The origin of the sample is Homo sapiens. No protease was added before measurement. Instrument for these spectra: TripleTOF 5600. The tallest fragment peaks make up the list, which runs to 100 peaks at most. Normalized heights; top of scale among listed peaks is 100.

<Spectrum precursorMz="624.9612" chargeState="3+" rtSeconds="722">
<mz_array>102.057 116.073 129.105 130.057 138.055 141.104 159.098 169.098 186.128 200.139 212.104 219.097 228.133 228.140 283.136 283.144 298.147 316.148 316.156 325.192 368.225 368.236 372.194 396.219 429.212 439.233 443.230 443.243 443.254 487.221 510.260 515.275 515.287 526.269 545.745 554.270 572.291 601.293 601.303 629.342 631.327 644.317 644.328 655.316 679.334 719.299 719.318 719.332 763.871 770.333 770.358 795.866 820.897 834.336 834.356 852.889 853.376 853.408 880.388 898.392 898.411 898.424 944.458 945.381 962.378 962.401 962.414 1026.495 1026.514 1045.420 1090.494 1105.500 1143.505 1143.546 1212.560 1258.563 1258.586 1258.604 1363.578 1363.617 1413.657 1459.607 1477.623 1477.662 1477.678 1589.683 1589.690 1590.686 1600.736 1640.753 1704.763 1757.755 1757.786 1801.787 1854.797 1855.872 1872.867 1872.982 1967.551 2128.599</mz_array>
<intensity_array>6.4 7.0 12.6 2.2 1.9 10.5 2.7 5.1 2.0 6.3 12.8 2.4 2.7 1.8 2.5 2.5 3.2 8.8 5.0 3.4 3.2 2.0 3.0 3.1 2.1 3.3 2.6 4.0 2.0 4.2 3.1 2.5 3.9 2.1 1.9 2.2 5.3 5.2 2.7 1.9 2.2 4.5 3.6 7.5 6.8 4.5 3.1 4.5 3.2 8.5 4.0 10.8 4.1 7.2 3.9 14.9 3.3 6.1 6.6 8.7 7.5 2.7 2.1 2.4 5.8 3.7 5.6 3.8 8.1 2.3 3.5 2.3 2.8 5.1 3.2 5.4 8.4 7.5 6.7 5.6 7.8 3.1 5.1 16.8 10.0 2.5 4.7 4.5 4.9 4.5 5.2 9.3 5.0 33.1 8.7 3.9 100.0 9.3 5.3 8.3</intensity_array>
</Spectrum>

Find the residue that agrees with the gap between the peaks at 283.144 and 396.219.
The separation is 113.075, consistent with leucine or isoleucine (L/I) at residue mass 113.084.

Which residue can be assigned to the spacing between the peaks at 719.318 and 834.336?
Here the gap is 115.018, a match for aspartate (D) with its residue mass of 115.027.

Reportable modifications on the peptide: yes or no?
Yes, the following: oxidation on M11.

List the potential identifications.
{"APNLNSWKQDM[Oxidation]ERGNP": "confident, 99%"}

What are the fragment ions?
y4 443.230 | y6 719.318 | y7 834.336 | y8 962.401 | y9 1090.494 | y9++ 545.745 | y11 1363.617 | y12 1477.662 | y13++ 795.866 | y14 1704.763 | y14++ 852.889 | b2 169.098 | b3 283.144 | b4 396.219 | b5 510.260 | b15 1757.786 | y2-H2O 212.104 | y5-H2O 554.270 | y6-CH4SO 655.316 | y8-CH4SO 898.392 | y8-NH3 945.381 | y9-CH4SO 1026.495 | y10-H2O 1258.563 | y13-CH4SO++ 763.871 | a2 141.104 | a4 368.225 | prec 1872.867

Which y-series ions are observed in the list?
y4, y6, y7, y8, y9, y11, y12, y13 and y14.

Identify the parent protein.
Semaphorin-4A (SEMA4A, Q9H3S1), residues 528 to 543.

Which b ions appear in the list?
b2, b3, b4, b5 and b15.